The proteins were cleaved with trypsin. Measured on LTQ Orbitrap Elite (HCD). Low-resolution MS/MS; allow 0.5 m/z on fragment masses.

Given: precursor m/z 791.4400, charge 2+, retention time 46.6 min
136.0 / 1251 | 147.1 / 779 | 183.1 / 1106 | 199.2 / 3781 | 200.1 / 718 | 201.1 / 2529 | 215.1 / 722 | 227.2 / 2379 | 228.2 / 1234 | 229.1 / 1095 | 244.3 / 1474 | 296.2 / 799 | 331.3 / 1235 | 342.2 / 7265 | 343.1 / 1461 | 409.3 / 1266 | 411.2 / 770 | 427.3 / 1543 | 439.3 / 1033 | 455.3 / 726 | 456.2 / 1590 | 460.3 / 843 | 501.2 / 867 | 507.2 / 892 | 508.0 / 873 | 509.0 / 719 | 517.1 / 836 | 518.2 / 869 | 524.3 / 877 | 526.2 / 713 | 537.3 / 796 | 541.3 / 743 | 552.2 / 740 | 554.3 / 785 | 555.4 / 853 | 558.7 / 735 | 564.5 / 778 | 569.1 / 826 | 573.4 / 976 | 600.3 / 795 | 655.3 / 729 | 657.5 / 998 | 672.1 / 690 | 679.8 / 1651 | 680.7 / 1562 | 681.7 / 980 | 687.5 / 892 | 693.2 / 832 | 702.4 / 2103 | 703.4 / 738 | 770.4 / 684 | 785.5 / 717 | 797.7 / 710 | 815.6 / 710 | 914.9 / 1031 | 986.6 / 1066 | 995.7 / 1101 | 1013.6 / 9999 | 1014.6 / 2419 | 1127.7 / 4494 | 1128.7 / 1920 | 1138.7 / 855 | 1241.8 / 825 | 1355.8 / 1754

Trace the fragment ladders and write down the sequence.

The precursor's neutral mass is 1580.865 Da, given m/z 791.4400 and charge 2+.

y ladder, read from the C-terminal end, beginning with water plus a proton (19.018):
y1 147.1: +128.1 = K/Q
y2 244.3: +97.2 = P
y3 331.3: +87.0 = S
y4 460.3: +129.0 = E
y5 573.4: +113.1 = L/I
y6 702.4: +129.0 = E
y7 815.6: +113.2 = L/I
y9 1013.6: +198.0 = possibly P + T, or V + V
y10 1127.7: +114.1 = N
y12 1355.8: +228.1 = possibly D + L/I, or E + V, or M + P, or N + N
MH+ minus the last y ion: 226.1 = possibly E + P, or L/I + L/I

Here is the b series, read from the N-terminus and starting from a proton (1.007):
b? 342.2: +341.2 = an open gap
b? 455.3: +113.1 = L/I

The complement of y 1355.8 lies 115.1 from b 342.2: D

Putting the steps together: {226.1}DLN{198.0}LELESP(K/Q). This is not a full sequence. L stands for leucine or isoleucine, which have the same mass.

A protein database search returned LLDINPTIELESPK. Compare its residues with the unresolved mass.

LL accounts for the 226.1 gap (calc. 226.168).
PT accounts for the 198.0 gap (calc. 198.100).
The whole peptide comes to 1580.866 Da, against 1580.865 measured.

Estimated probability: 99%
Matched peaks: y1 = 147.1, a2 = 199.2, b2 or y2-NH3 = 227.2, y2 = 244.3, y3 = 331.3, b3 = 342.2, b4 = 455.3, y4 = 460.3, a5 = 541.3, y5-H2O or y10-H2O++ = 555.4, y10++ = 564.5, y5 = 573.4, y6 = 702.4, y6 isotope = 703.4, y7 = 815.6, y9-H2O = 995.7, y9 = 1013.6, y9 isotope = 1014.6, y10 = 1127.7, y10 isotope = 1128.7, y12 = 1355.8